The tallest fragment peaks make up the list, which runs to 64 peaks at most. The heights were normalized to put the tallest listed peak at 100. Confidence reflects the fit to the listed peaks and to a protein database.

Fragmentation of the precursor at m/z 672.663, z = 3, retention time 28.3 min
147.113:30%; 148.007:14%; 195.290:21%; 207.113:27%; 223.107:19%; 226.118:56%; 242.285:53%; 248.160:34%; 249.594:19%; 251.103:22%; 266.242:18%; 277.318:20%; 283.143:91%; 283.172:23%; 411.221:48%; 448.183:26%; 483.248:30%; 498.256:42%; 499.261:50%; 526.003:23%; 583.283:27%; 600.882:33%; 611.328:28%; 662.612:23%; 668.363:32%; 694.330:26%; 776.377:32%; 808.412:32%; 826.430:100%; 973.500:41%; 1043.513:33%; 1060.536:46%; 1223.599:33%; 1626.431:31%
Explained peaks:
147.113,y1
223.107,int YS-CO
226.118,int PQ
248.160,y2
251.103,int YS
283.143,a2
411.221,y3
498.256,y4
668.363,y6
694.330,b6
808.412,y8-H2O
826.430,y8
973.500,y9
1043.513,y10-NH3
1060.536,y10
1223.599,y11
Match: FYTGPQVYSFGTGLSYTK, confident
Chemical formula: C96H134N20O28; Calculated mass: 2014.9676 Da; Share of listed intensity explained: 58%; Bond coverage: 10 of 17; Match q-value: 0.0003; Neutral mass: 2014.967 Da; Order not fixed by the main ion series: F1-Q6, G11-T12, G13-L14

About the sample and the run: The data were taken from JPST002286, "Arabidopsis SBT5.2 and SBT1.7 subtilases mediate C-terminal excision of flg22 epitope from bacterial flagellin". Conditions of this sample: organism: Arabidopsis thaliana; strain: Columbia; material: native 2D gel piece of submerged culture medium; genotype: wild type; medium: B5 liquid medium with 1% sucrose; extract: in-gel Lys-C/trypsin digest. Enzyme: trypsin. The spectra come from Q Exactive, and fragmentation was by HCD.